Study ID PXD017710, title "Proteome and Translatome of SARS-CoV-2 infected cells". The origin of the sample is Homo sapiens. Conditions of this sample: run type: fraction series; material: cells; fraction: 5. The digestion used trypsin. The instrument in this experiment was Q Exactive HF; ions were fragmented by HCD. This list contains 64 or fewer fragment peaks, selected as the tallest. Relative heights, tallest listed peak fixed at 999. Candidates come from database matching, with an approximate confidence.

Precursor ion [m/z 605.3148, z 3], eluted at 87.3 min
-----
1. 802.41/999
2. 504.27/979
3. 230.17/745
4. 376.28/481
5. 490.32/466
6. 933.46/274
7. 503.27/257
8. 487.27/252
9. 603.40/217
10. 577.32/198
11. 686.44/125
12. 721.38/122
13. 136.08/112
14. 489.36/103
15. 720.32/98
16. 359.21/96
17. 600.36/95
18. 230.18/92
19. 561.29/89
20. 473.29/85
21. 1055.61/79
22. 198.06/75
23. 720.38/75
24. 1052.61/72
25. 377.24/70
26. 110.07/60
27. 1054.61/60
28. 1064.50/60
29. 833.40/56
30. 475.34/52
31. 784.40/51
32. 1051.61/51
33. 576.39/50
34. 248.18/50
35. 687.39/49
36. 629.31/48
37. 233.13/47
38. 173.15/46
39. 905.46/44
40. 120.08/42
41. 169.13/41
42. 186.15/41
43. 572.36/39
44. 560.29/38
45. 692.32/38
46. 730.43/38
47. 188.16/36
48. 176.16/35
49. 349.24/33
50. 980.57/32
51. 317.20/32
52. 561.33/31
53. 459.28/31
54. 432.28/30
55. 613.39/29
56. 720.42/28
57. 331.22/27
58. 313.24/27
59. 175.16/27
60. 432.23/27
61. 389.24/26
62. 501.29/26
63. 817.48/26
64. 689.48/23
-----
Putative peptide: [TMT6plex]-EQLSDMMM[Oxidation]INK[TMT6plex] [highly likely, 90%]; alternatively [TMT6plex]-EQLSDMM[Oxidation]MINK[TMT6plex] [less likely, 5%]
Same sequence; the site is what is uncertain.
PTMs: a TMT 6/10/11-plex tag on the N-terminus, oxidation on M8 and a TMT 6/10/11-plex tag on K11
Bonds covered: 10 of 10
Protein: Ras GTPase-activating-like protein IQGAP1 (IQGAP1, P46940)
Peak labels for the first candidate:
-----
1. 802.41/999 <b5>
2. 504.27/979 <none>
3. 230.17/745 <tag ion>
4. 376.28/481 <y1>
5. 490.32/466 <y2>
6. 933.46/274 <b6>
7. 503.27/257 <none>
8. 487.27/252 <b2>
9. 603.40/217 <y3>
10. 577.32/198 <none>
11. 686.44/125 <y4-CH4SO>
12. 721.38/122 <none>
13. 136.08/112 <none>
14. 489.36/103 <none>
15. 720.32/98 <none>
16. 359.21/96 <b1>
17. 600.36/95 <b3>
18. 230.18/92 <none>
19. 561.29/89 <none>
20. 473.29/85 <y2-NH3>
21. 1055.61/79 <none>
22. 198.06/75 <none>
23. 720.38/75 <none>
24. 1052.61/72 <none>
25. 377.24/70 <none>
26. 110.07/60 <none>
27. 1054.61/60 <none>
28. 1064.50/60 <b7>
29. 833.40/56 <none>
30. 475.34/52 <none>
31. 784.40/51 <b5-H2O>
32. 1051.61/51 <none>
33. 576.39/50 <none>
34. 248.18/50 <none>
35. 687.39/49 <b4>
36. 629.31/48 <none>
37. 233.13/47 <none>
38. 173.15/46 <none>
39. 905.46/44 <a6>
40. 120.08/42 <none>
41. 169.13/41 <none>
42. 186.15/41 <none>
43. 572.36/39 <a3>
44. 560.29/38 <none>
45. 692.32/38 <none>
46. 730.43/38 <none>
47. 188.16/36 <none>
48. 176.16/35 <none>
49. 349.24/33 <none>
50. 980.57/32 <none>
51. 317.20/32 <none>
52. 561.33/31 <none>
53. 459.28/31 <a2>
54. 432.28/30 <none>
55. 613.39/29 <none>
56. 720.42/28 <none>
57. 331.22/27 <a1>
58. 313.24/27 <none>
59. 175.16/27 <none>
60. 432.23/27 <none>
61. 389.24/26 <none>
62. 501.29/26 <none>
63. 817.48/26 <y5-CH4SO>
64. 689.48/23 <none>
-----